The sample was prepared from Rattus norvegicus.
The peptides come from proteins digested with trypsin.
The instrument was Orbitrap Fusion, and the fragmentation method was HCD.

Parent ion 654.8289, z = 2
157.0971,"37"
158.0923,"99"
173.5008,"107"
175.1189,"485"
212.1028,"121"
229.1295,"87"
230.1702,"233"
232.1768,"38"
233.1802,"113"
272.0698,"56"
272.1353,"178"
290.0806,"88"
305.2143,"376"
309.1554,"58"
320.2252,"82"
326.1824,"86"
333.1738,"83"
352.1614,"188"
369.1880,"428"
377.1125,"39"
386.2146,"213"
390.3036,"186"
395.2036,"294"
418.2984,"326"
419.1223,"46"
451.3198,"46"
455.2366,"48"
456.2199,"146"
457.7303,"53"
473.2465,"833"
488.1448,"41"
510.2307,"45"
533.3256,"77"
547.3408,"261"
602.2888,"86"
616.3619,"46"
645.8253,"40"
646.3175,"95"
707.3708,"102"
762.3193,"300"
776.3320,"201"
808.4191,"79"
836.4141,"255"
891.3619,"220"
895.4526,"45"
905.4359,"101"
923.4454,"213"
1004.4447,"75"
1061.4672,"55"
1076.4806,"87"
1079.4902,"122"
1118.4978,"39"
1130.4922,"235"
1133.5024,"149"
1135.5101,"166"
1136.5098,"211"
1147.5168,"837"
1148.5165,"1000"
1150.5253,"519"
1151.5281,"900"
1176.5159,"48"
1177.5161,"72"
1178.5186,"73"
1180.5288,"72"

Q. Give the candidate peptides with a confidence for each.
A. (tmtpro)-IEC(cam)ESPNR
Probability correct: 99%

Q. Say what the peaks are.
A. 158.0923 -> y1-NH3, 175.1189 -> y1, 272.1353 -> y2-NH3, 305.2143 -> intact tag, 369.1880 -> y3-NH3, 377.1125 -> internal C(cam)ES, 386.2146 -> y3, 390.3036 -> a1, 418.2984 -> b1, 419.1223 -> internal EC(cam)E, 455.2366 -> y4-H2O, 456.2199 -> y4-NH3, 473.2465 -> y4, 547.3408 -> b2, 602.2888 -> y5, 645.8253 -> p-H2O^2, 646.3175 -> p-NH3^2, 707.3708 -> b3, 762.3193 -> y6, 808.4191 -> a4, 836.4141 -> b4, 891.3619 -> y7, 895.4526 -> a5, 905.4359 -> b5-H2O, 923.4454 -> b5

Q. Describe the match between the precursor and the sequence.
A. Theoretical m/z 654.8305; mass error -2.4 ppm.

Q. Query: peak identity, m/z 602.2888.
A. At m/z 602.2888 the ion is y5, which denotes the last 5 residues (ESPNR), charge 1+.

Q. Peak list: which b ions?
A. b1, b2, b3, b4 and b5.